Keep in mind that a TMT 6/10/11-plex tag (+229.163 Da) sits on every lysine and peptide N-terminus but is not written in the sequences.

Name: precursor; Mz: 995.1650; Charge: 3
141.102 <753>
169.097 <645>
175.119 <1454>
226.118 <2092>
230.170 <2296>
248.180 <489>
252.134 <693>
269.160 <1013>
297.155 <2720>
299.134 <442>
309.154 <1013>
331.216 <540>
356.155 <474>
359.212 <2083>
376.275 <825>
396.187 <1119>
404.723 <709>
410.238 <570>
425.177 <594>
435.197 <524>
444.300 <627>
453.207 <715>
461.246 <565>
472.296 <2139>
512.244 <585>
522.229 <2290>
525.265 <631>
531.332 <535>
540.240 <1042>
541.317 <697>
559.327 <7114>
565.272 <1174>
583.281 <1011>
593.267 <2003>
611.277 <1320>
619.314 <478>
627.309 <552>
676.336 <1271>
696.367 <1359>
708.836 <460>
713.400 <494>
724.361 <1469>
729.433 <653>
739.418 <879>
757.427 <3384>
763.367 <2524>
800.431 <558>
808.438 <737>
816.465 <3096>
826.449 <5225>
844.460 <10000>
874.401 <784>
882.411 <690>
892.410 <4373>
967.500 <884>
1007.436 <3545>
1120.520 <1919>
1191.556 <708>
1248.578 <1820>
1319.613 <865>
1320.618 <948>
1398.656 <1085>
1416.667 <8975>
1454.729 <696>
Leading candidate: ELSPTSPPGGSGSALPAGAIDESGGTSAQR
P(correct): 99%
Lower-ranked matches: -
Modifications: only the fixed ones
Error: -0.1 ppm
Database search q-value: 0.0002
Protein match: Open rectifier potassium channel protein 1 (Ork1, Q94526)
Position in protein: 923-952
Order taken from the database: P4-T5, P7-A14, G25-T26, S27-Q29
Peak labels: 844.460 [b6] | 1416.667 [y15] | 559.327 [b3] | 826.449 [b6-H2O] | 892.410 [y9] | 1007.436 [y10] | 757.427 [b5] | 816.465 [a6] | 297.155 [internal PAGA] | 763.367 [y8] | 230.170 [cleaved tag] | 472.296 [b2] | 226.118 [internal PAG] | 359.212 [b1] | 1120.520 [y11] | 1248.578 [y13] | 175.119 [y1] | 676.336 [y7] | 396.187 [internal PPGGS] | 1398.656 [y15-H2O] | 309.154 [internal PPGG] | 1320.618 [y14 isotope] | 739.418 [b5-H2O] | 1319.613 [y14] | 874.401 [y9-H2O] | 141.102 [internal PA-CO] | 453.207 [internal PPGGSG] | 1191.556 [y12] | 541.317 [b3-H2O] | 1454.729 [b14] | 252.134 [internal PPG] | 729.433 [a5] | 169.097 [internal PA] | 525.265 [internal PAGAID] | 444.300 [a2] | 410.238 [internal PAGAI] | 461.246 [y4] | 331.216 [a1] | 531.332 [a3] | 619.314 [y6] | 356.155 [internal PGGSG] | 708.836 [y15 2+] | 299.134 [internal PGGS]

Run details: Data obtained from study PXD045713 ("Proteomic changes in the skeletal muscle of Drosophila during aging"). Biological source: Drosophila melanogaster. Conditions of this sample: run type: fraction series; strain: w1118; material: thorax (skeletal muscle), male; mixed conditions: age 1 week and 8 weeks; fraction: 5. Digestion was done with trypsin. Spectra from Orbitrap Fusion, fragmentation method HCD.